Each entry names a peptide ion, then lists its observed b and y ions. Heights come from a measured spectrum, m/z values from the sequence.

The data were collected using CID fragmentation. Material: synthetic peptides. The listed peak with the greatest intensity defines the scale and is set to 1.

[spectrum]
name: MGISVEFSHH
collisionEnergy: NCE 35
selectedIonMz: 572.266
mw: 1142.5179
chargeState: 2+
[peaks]
- 189.069 0.12 = b2
- 293.136 0.04 = y2
- 302.153 0.19 = b3
- 328.643 0.02 = y5 2+
- 378.177 0.02 = y6 2+
- 380.168 0.18 = y3
- 389.185 0.17 = b4
- 421.693 0.21 = y7 2+
- 478.235 0.34 = y8 2+
- 488.254 0.09 = b5
- 494.731 0.05 = b9 2+
- 506.746 0.29 = y9 2+
- 527.236 0.58 = y4
- 617.296 0.06 = b6
- 656.279 0.77 = y5
- 755.347 0.46 = y6
- 764.365 0.09 = b7
- 842.379 1.00 = y7
- 851.397 0.03 = b8
- 955.463 0.07 = y8
- 988.456 0.30 = b9
- 1012.485 0.12 = y9

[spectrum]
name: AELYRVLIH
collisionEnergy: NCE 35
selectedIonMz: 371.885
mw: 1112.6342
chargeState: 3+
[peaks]
- 156.077 0.02 = y1
- 201.087 0.13 = b2
- 314.171 0.01 = b3
- 400.742 0.08 = y6 2+
- 457.285 1.00 = y7 2+
- 521.806 0.08 = y8 2+

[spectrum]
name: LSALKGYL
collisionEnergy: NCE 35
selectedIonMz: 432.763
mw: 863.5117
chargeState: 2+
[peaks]
- 132.102 0.04 = y1
- 201.123 0.36 = b2
- 272.160 0.04 = b3
- 285.684 0.01 = b6 2+
- 295.165 0.02 = y2
- 332.705 0.04 = y6 2+
- 352.187 0.03 = y3
- 367.216 0.03 = b7 2+
- 376.221 0.03 = y7 2+
- 385.245 0.07 = b4
- 480.282 0.12 = y4
- 513.340 0.04 = b5
- 570.361 0.01 = b6
- 593.366 0.22 = y5
- 664.403 1.00 = y6
- 733.424 0.29 = b7
- 751.435 0.32 = y7

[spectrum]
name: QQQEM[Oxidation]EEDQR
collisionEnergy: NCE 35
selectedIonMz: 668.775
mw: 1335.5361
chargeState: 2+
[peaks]
- 257.124 0.08 = b2
- 303.178 1.00 = y2
- 418.204 0.58 = y3
- 540.717 0.25 = y8 2+
- 547.247 0.58 = y4
- 661.261 0.50 = b5
- 676.290 0.42 = y5
- 823.325 0.67 = y6
- 919.346 0.08 = b7
- 952.368 0.50 = y7
- 1034.373 0.25 = b8
- 1080.426 0.33 = y8

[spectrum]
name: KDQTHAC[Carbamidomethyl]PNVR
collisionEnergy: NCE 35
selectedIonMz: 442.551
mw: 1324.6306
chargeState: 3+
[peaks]
- 243.145 0.05 = y4 2+
- 305.651 0.05 = b5 2+
- 323.160 0.07 = y5 2+
- 341.169 0.07 = b6 2+
- 358.679 0.05 = y6 2+
- 372.188 0.05 = b3
- 388.230 0.05 = y3
- 421.185 0.29 = b7 2+
- 427.208 0.19 = y7 2+
- 469.711 0.05 = b8 2+
- 477.732 0.07 = y8 2+
- 485.283 0.55 = y4
- 526.733 0.05 = b9 2+
- 541.762 0.14 = y9 2+
- 576.267 0.07 = b10 2+
- 599.275 1.00 = y10 2+
- 610.294 0.10 = b5
- 645.314 0.14 = y5
- 681.331 0.02 = b6
- 716.351 0.10 = y6

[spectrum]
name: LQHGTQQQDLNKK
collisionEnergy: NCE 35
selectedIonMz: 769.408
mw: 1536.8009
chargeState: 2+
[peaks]
- 242.150 0.03 = b2
- 275.208 0.02 = y2
- 379.209 0.11 = b3
- 389.251 0.05 = y3
- 436.230 0.05 = b4
- 502.335 0.24 = y4
- 518.744 0.03 = b9 2+
- 537.278 0.05 = b5
- 551.796 0.01 = y9 2+
- 580.307 0.10 = y10 2+
- 617.362 0.10 = y5
- 648.836 1.00 = y11 2+
- 665.337 0.04 = b6
- 696.355 0.05 = b12 2+
- 712.866 0.02 = y12 2+
- 745.420 0.07 = y6
- 793.395 0.08 = b7
- 873.479 0.05 = y7
- 921.454 0.09 = b8
- 1001.537 0.05 = y8
- 1036.481 0.22 = b9
- 1102.585 0.06 = y9
- 1149.565 0.11 = b10
- 1159.607 0.19 = y10
- 1263.608 0.13 = b11
- 1296.666 0.11 = y11
- 1391.703 0.03 = b12

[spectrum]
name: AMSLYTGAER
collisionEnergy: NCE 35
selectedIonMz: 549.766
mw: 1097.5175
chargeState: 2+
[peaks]
- 175.119 0.14 = y1
- 203.085 0.19 = b2
- 290.117 0.12 = b3
- 304.162 0.06 = y2
- 348.669 0.03 = y6 2+
- 375.199 0.13 = y3
- 403.201 0.16 = b4
- 405.211 0.02 = y7 2+
- 432.220 0.46 = y4
- 448.727 0.24 = y8 2+
- 514.247 0.07 = y9 2+
- 533.268 0.67 = y5
- 566.264 0.16 = b5
- 667.312 0.21 = b6
- 696.331 0.96 = y6
- 724.333 0.04 = b7
- 795.371 0.03 = b8
- 809.415 0.20 = y7
- 896.447 1.00 = y8
- 924.413 0.05 = b9

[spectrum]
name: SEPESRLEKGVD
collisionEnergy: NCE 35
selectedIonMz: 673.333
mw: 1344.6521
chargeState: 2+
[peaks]
- 418.230 0.04 = y4
- 452.248 0.04 = y8 2+
- 528.770 0.02 = b9 2+
- 547.272 0.01 = y5
- 557.280 0.06 = b10 2+
- 565.296 1.00 = y10 2+
- 606.815 0.20 = b11 2+
- 629.817 0.03 = y11 2+
- 686.310 0.01 = b6
- 799.394 0.02 = b7
- 903.489 0.05 = y8
- 928.437 0.09 = b8
- 1056.532 0.04 = b9
- 1129.585 0.09 = y10

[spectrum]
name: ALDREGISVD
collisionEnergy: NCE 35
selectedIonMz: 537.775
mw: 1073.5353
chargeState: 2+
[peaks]
- 185.128 0.03 = b2
- 233.113 0.14 = y2
- 300.155 0.09 = b3
- 320.145 0.23 = y3
- 378.206 0.02 = b7 2+
- 421.722 0.26 = b8 2+
- 433.229 0.06 = y4
- 445.714 0.03 = y8 2+
- 456.257 0.20 = b4
- 471.256 0.79 = b9 2+
- 490.251 0.14 = y5
- 502.256 0.20 = y9 2+
- 585.299 0.08 = b5
- 619.293 0.08 = y6
- 642.321 0.09 = b6
- 755.405 1.00 = b7
- 775.394 0.05 = y7
- 842.437 0.48 = b8
- 890.421 0.20 = y8
- 941.505 0.10 = b9

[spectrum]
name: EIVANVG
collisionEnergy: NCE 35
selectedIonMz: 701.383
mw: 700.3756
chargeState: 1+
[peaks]
- 289.151 0.01 = y3
- 342.202 0.03 = b3
- 360.188 0.04 = y4
- 413.239 0.04 = b4
- 459.256 0.06 = y5
- 527.282 0.18 = b5
- 626.351 1.00 = b6

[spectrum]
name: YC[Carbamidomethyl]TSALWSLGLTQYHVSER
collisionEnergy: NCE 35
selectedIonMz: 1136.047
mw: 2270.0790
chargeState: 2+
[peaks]
- 391.194 0.08 = y3
- 425.149 0.02 = b3
- 490.262 0.08 = y4
- 583.218 0.02 = b5
- 627.321 0.15 = y5
- 651.844 0.02 = y11 2+
- 695.360 0.03 = y12 2+
- 696.302 0.05 = b6
- 788.399 0.03 = y13 2+
- 790.384 0.20 = y6
- 844.941 0.04 = y14 2+
- 880.460 0.07 = y15 2+
- 882.381 0.08 = b7
- 918.443 0.22 = y7
- 923.976 0.06 = y16 2+
- 940.954 0.03 = b16 2+
- 969.413 0.06 = b8
- 974.500 0.08 = y17 2+
- 984.470 0.02 = b17 2+
- 1019.490 0.48 = y8
- 1048.991 0.04 = b18 2+
- 1054.515 0.06 = y18 2+
- 1082.498 0.14 = b9
- 1189.596 1.00 = y10
- 1252.603 0.04 = b11
- 1302.680 0.31 = y11
- 1353.651 0.03 = b12
- 1389.712 0.82 = y12
- 1481.709 0.02 = b13
- 1575.791 0.65 = y13
- 1644.773 0.04 = b14
- 1688.875 0.16 = y14
- 1759.913 0.04 = y15
- 1781.832 0.07 = b15
- 1846.945 0.02 = y16
- 1880.900 0.17 = b16
- 1947.992 0.02 = y17
- 1967.932 0.02 = b17